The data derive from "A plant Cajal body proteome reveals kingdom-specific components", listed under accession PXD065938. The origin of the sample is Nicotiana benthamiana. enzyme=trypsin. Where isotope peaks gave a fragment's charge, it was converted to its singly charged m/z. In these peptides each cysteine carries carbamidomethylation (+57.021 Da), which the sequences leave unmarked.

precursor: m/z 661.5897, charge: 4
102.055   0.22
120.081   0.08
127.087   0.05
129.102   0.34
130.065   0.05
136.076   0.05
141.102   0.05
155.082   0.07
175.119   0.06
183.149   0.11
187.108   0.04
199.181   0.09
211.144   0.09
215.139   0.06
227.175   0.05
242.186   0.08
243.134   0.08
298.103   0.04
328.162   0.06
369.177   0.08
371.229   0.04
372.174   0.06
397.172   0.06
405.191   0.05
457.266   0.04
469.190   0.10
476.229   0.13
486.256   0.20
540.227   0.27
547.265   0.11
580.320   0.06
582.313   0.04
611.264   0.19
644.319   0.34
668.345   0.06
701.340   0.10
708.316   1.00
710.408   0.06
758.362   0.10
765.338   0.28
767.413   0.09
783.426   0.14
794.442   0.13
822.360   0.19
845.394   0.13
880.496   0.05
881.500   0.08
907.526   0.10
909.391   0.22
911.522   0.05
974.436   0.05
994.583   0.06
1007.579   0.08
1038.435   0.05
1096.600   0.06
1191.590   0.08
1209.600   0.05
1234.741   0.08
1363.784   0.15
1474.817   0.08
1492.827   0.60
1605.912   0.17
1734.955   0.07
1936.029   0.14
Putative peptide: IKEDPSLKPILEEIESGGPAAM(+15.99)M(+15.99)R, secure
Mods: oxidation on M22 and oxidation on M23 | Precursor mass error: +0.1 ppm | Bond coverage: 17 of 23 | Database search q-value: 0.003 | Precursor neutral mass: 2642.330 Da | Residues the ladder does not order: I1-K2, P5-L7, P9-L11
Fragment matches:
| m/z | ion |
|---|---|
| 102.055 | imm E |
| 127.087 | internal GP-28 |
| 155.082 | internal GP |
| 175.119 | y1 |
| 183.149 | internal PI-28 |
| 199.181 | internal IL-28 |
| 211.144 | internal PI |
| 215.139 | internal LE-28 |
| 227.175 | internal IL |
| 242.186 | b2 |
| 243.134 | internal LE |
| 371.229 | b3 |
| 372.174 | internal LEE |
| 405.191 | y3-64 |
| 469.190 | y3 |
| 476.229 | y4-64 |
| 486.256 | b4 |
| 540.227 | y4 |
| 547.265 | y5-64 |
| 582.313 | internal PILEE |
| 611.264 | y5 |
| 644.319 | y6-64 |
| 701.340 | y7-64 |
| 708.316 | y6 |
| 758.362 | y8-64 |
| 765.338 | y7 |
| 783.426 | b7 |
| 822.360 | y8 |
| 845.394 | y9-64 |
| 909.391 | y9 |
| 911.522 | b8 |
| 974.436 | y10-64 |
| 1038.435 | y10 |
| 1234.741 | b11 |
| 1363.784 | b12 |
| 1474.817 | b13-18 |
| 1492.827 | b13 |
| 1605.912 | b14 |
| 1734.955 | b15 |
| 1936.029 | b18 |